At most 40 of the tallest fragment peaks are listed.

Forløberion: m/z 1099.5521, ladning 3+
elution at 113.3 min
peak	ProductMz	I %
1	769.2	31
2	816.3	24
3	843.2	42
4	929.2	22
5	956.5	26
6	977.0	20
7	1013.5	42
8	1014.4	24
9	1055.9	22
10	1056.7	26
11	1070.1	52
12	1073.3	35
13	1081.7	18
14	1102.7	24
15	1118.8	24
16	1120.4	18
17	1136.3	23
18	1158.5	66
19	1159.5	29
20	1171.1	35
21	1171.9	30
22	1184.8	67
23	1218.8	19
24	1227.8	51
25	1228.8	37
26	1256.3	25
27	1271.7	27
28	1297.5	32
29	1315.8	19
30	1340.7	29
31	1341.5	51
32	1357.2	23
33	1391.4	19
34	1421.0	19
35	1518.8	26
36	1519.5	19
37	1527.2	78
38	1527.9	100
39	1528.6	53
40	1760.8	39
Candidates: {"IAGEFVAQLKEEGVC(pam)DGAHIMAIGAEENVPK": "99%"}
Mods: propionamide on C15 | Molecular formula: C143H230N38O47S2 | Calculated monoisotopic mass: 3295.6217 Da | Intensity explained: 59% | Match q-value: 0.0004 | Protein: Methylenetetrahydrofolate reductase (CPZ25_011925, A0A4P9C984) | Precursor neutral mass: 3295.634 Da | Order taken from the database: I1-G3, E4-V6, A7-Q8, G13-D16, G17-H19, M21-A22, A25-E27, N28-V29, P30-K31
Ion assignments: 843.2 -> y8, 956.5 -> y9, 1158.5 -> y11, 1271.7 -> y12, 769.2 -> y15^2, 1055.9 -> y20^2, 1120.4 -> y21^2, 1184.8 -> y22^2, 1340.7 -> y25^2, 1528.6 -> y28^2, 816.3 -> b8, 1315.8 -> b12, 1760.8 -> b16, 1013.5 -> b19^2, 1070.1 -> b20^2, 1171.1 -> b22^2, 1227.8 -> b23^2, 1256.3 -> b24^2, 1421.0 -> b27^2, 1527.2 -> b29^2, 1218.8 -> b23-18^2, 1159.5 -> y11 13C

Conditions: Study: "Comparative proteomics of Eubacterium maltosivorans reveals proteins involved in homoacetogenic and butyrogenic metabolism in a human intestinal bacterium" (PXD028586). Derived from Eubacterium maltosivorans. Experimental condition: material: cells; time: late exponential phase. The proteins underwent trypsin digestion. The instrument in this experiment was LTQ Orbitrap; ions were fragmented by CID. Low-resolution MS/MS; allow 0.5 m/z on fragment masses.